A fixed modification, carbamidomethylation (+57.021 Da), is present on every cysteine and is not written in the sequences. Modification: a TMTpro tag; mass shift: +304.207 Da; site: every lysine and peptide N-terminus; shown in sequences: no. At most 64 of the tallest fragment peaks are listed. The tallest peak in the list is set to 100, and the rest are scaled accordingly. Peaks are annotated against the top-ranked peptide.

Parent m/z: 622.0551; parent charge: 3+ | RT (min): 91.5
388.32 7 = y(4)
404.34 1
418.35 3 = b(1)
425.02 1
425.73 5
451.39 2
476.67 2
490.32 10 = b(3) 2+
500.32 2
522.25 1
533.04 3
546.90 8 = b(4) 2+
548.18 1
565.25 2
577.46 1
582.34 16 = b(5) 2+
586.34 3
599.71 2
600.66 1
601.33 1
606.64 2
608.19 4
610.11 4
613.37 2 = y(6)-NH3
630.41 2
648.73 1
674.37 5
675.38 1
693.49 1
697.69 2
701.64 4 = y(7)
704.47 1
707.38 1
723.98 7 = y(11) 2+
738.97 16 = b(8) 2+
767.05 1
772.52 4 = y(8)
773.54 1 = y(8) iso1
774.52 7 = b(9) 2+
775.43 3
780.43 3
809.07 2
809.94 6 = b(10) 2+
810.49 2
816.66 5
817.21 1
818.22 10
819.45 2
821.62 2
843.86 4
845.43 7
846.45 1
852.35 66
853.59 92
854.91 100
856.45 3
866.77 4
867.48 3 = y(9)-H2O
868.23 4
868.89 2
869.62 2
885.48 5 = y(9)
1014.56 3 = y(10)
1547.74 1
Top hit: LKELAALEAAAR
Confidence in the match: very high
Modified residues: only the fixed ones
Formula: C71[13C]14H148N18[15N]4O23
Calculated mass: 1863.1439 Da
Precursor mass error: -0.2 ppm
Intensity explained: 22%
Bond coverage: 8 of 11
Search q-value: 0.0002
Source protein: Cyclic nucleotide-gated channel beta-1 (Cngb1, E1AZ71)
Position in protein: 1212-1223
Stretches of unproven order: A6-E8, A11-R12

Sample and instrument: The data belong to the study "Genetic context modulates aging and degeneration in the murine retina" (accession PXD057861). Sample from Mus musculus. Sample details: material: retina; mixed conditions: nine mouse strains at 4, 12 and 18 months, both sexes, plus pooled carrier channel. Proteins were cut into peptides with trypsin. MS instrument: Orbitrap Eclipse | fragmentation: CID. MS2 resolution: low (0.5 m/z tolerance).